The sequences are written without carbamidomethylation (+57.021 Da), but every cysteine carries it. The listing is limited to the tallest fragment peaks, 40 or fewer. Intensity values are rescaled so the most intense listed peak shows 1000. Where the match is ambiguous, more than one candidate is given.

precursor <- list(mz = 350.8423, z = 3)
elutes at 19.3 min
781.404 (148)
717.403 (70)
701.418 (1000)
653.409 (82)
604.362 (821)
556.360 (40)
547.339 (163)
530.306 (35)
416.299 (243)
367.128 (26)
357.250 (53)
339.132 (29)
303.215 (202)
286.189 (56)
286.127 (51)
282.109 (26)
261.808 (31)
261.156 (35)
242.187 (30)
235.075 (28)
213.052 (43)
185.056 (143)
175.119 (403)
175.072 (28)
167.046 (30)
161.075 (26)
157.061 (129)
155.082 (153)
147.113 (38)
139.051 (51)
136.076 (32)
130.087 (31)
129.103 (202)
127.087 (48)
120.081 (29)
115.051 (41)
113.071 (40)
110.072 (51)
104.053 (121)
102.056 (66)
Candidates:
1) M(+15.99)SDPGMIKR [very strong]
Mods: oxidation on M1; Elemental formula: C42H75N13O14S2; Bond coverage: 7 of 8; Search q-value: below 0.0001; Protein: Pyridoxal 5'-phosphate synthase subunit PdxS (pdxS, A0A0B7GZH6); Order not shown by the fragments: M1-S2
Ions assigned: 175.119 = y1; 303.215 = y2; 416.299 = y3; 547.339 = y4; 604.362 = y5; 701.418 = y6; 235.075 = b2; 286.189 = y2-NH3; 127.087 = internal PG-CO; 155.082 = internal PG; 242.187 = internal IK; 104.053 = imm M

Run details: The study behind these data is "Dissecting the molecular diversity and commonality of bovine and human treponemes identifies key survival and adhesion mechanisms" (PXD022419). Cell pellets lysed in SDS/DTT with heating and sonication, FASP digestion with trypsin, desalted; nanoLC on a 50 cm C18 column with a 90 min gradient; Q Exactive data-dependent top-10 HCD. Peptides were generated by digestion with trypsin. Instrument: Q Exactive.